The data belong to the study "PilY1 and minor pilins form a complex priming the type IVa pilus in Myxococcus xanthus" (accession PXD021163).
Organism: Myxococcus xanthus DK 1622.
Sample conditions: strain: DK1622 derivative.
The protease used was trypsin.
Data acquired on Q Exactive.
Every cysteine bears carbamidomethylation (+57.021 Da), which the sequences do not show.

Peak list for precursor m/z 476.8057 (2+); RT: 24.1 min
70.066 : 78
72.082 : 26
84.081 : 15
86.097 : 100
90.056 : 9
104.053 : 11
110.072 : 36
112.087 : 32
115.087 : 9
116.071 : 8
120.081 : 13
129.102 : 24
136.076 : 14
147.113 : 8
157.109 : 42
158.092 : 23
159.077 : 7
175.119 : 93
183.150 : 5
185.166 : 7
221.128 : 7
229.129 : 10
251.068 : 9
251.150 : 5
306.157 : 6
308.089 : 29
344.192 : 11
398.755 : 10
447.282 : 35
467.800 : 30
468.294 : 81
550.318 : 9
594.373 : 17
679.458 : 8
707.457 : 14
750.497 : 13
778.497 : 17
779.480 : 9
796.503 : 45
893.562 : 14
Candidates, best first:
  RPLLNLAR | firm
PTMs: none; Elemental formula: C42H77N15O10; Monoisotopic mass: 951.5978 Da; Mass error: -1.0 ppm; Matched intensity: 66%; Backbone bonds with an ion: 4 of 7; Protein match: DUF3137 domain-containing protein (MXAN_0957, Q1DDQ5); Location: 168-175; Neutral mass: 951.597 Da; Residues whose order the peaks leave open: P2-N5
Annotated peaks: 175.119 -> y1; 796.503 -> y7; 398.755 -> y7^2+; 594.373 -> b5; 707.457 -> b6; 778.497 -> b7; 157.109 -> y1-18; 158.092 -> y1-17; 229.129 -> y2-17; 779.480 -> y7-17; 679.458 -> a6; 750.497 -> a7; 467.800 -> prec-18^2+; 468.294 -> prec-17^2+; 70.066 -> imm(P); 86.097 -> imm(L/I); 112.087 -> imm(R-17)